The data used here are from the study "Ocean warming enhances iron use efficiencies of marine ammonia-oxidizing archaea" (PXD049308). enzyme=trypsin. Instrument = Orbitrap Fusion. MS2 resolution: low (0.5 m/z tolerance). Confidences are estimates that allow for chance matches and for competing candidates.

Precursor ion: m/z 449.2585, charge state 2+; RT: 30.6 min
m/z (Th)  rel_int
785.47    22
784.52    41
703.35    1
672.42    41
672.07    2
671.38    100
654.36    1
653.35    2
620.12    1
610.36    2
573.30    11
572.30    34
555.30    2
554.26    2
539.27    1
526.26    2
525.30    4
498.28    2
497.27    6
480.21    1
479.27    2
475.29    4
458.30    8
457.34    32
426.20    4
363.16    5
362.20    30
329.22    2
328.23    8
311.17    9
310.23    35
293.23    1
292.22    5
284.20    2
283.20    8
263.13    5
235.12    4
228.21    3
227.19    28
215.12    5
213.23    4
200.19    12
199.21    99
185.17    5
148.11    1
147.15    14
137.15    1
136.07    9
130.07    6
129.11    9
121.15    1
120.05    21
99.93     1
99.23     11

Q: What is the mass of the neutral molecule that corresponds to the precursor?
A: Multiplying (m/z − 1.00728) by 2 gives a neutral mass of 896.502 Da.

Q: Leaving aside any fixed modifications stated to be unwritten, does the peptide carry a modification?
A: No, none.

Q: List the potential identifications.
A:
1. LLVDFYK (0.99)

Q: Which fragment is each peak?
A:
671.38 → y5
199.21 → a2
784.52 → y6
310.23 → y2
572.30 → y4
457.34 → y3
227.19 → b2
785.47 → y6 iso1
120.05 → F immonium
147.15 → y1
573.30 → y4 iso1
136.07 → Y immonium
129.11 → y1-18
458.30 → y3 iso1
292.22 → y2-18
653.35 → y5-18